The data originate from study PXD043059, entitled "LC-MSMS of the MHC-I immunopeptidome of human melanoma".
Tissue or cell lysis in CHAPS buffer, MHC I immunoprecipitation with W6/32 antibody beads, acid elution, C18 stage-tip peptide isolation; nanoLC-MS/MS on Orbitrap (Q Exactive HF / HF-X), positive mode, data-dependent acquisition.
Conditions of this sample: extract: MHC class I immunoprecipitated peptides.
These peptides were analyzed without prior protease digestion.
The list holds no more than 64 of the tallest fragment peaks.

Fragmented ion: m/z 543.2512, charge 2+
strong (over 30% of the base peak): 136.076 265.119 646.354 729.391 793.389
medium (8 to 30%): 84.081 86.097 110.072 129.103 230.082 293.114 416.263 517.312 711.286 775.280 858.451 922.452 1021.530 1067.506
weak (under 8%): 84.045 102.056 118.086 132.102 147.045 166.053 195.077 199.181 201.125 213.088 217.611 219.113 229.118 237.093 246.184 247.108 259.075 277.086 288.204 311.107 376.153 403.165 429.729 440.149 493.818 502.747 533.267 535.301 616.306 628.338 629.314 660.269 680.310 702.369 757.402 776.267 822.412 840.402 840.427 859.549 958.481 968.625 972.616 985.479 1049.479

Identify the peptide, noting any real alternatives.
YEM[Oxidation]ETQRI - almost certain

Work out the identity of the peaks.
{"immonium E-H2O": 84.045, "immonium L/I": 86.097, "immonium E": 102.056, "y1": 132.102, "immonium Y": 136.076, "internal-EM[Oxidation]-H2O": 259.075, "a2": 265.119, "internal-EM[Oxidation]": 277.086, "y2": 288.204, "b2": 293.114, "b3-CH4SO": 376.153, "y3": 416.263, "b3": 440.149, "y4": 517.312, "y5-H2O": 628.338, "y5": 646.354, "y6-CH4SO": 729.391, "y6": 793.389}

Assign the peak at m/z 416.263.
m/z 416.263 corresponds to y3, i.e. the last 3 residues (QRI), charge 1+.

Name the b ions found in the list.
b2 and b3.